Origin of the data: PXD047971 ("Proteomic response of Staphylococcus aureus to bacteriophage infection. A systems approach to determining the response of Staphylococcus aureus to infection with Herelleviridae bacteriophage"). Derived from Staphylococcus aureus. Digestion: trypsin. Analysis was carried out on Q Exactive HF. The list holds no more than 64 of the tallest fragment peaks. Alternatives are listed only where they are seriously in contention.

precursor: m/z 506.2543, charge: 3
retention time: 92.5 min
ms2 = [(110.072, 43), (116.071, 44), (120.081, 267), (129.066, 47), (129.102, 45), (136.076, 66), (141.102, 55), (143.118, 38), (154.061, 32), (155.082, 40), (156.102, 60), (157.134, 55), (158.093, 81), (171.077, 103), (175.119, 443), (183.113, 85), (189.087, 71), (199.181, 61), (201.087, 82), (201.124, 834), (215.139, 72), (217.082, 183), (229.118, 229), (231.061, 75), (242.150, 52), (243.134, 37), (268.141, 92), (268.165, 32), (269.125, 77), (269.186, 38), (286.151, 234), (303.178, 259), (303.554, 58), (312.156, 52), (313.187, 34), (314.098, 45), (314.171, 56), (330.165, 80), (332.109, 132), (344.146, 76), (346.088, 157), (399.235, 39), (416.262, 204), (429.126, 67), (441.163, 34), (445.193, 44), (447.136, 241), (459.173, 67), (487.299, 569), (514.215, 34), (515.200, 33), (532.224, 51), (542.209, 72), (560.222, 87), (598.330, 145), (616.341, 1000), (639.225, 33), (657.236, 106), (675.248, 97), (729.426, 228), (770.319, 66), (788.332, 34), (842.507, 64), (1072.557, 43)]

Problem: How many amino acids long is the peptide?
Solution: Residues: 13.

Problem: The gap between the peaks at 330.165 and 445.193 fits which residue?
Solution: The spacing of 115.028 matches aspartate (D), whose residue mass is 115.027.

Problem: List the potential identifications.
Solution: DLTDDDLIEAIQR [firm, 99%]

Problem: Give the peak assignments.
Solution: 158.093 y1-NH3; 175.119 y1; 189.087 int TD-CO; 201.087 int EA; 201.124 a2; 215.139 int LT; 217.082 int TD; 229.118 b2; 231.061 int DD; 242.150 int IQ; 243.134 int IE; 286.151 y2-NH3; 303.178 y2; 312.156 b3-H2O; 313.187 int AIQ; 314.098 int TDD-H2O; 314.171 int IEA; 330.165 b3; 332.109 int TDD; 344.146 int DDL; 346.088 int DDD; 399.235 y3-NH3; 416.262 y3; 445.193 b4; 447.136 int TDDD; 459.173 int DDDL; 487.299 y4; 532.224 a5; 542.209 b5-H2O; 560.222 b5; 598.330 y5-H2O; 616.341 y5; 657.236 b6-H2O; 675.248 b6; 729.426 y6; 770.319 b7-H2O; 788.332 b7; 842.507 y7; 1072.557 y9

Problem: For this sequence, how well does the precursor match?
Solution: The error is -0.4 ppm, given a calculated m/z of 506.2545.

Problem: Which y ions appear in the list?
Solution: y1, y2, y3, y4, y5, y6, y7 and y9.

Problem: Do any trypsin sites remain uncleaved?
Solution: No missed sites.